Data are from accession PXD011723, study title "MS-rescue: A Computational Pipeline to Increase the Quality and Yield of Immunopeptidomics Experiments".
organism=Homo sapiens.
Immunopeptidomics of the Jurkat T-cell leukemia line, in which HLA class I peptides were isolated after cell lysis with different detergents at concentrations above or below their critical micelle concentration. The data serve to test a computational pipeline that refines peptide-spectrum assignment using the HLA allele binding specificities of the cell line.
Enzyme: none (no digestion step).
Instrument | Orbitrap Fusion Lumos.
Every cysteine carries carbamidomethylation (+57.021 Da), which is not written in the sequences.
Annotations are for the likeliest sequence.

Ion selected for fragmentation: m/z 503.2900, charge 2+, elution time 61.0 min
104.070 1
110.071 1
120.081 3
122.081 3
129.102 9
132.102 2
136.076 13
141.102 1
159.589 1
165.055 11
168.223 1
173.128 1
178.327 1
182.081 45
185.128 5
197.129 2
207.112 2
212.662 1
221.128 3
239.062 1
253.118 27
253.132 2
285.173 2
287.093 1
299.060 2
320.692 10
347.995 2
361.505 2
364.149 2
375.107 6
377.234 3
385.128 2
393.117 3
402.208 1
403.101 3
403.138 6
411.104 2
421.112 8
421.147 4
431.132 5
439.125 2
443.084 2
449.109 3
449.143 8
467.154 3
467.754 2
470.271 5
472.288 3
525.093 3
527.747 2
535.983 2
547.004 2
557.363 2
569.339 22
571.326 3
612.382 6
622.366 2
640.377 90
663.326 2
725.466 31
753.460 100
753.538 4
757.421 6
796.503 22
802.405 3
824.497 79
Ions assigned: 182.081 is y1+ +Y | 253.118 is y2+ +A | 470.271 is b4+ | 569.339 is b5+ +V | 285.173 is b5++ | 640.377 is b6+ +A | 320.692 is b6++ | 753.460 is b7+ +L | 377.234 is b7++ | 824.497 is b8+ +A | 622.366 is b6-H2O+ | 612.382 is a6+ | 725.466 is a7+ | 796.503 is a8+ | 185.128 is internal-LA | 136.076 is immonium Y
ID: RLAEVALAY
Confidence in the match: 98%
Close rivals: none in contention
Modified residues: none; Formula: C46H76N12O13; Monoisotopic mass: 1004.5655 Da; Mass error: -0.0 ppm; Share of listed intensity explained: 76%; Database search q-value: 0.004; Organism: Homo sapiens; Observed mass: 1004.565 Da; Order not fixed by the main ion series: R1-E4